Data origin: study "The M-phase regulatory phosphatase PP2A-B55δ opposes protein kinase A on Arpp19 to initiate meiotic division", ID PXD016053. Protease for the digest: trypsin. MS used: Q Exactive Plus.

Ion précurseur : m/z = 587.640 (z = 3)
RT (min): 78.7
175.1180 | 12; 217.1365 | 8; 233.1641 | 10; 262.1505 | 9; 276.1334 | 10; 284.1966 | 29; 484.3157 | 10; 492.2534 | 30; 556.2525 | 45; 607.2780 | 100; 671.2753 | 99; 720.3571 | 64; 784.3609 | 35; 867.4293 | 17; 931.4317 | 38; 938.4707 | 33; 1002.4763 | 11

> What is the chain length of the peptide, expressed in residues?
A total of 15 residues.

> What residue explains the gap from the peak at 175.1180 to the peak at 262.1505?
The difference is 87.0325, which corresponds to serine (S), residue mass 87.0320.

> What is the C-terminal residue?
The residue is arginine (R).

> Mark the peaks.
y1 (175.1180), y2 (262.1505), y4 (556.2525), y5 (671.2753), y6 (784.3609), y7 (931.4317), y8 (1002.4763), b3 (284.1966), b5 (484.3157), y4-CH4SO (492.2534), y5-CH4SO (607.2780), y7-CH4SO (867.4293), y8-CH4SO (938.4707), int(FQ) (276.1334)

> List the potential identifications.
LGLVTFQAFIDFM[Oxidation]SR (0.99)

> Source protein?
Uncharacterized protein LOC431885 isoform X1 (actn1.S, A0A8J0TMH9), residues 824 to 838; number of other genes with the same peptide: 3.

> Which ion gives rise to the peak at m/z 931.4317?
You are looking at y7 at m/z 931.4317, which corresponds to the last 7 residues (FIDFMSR), charge 1+.

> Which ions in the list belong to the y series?
y1, y2, y4, y5, y6, y7 and y8.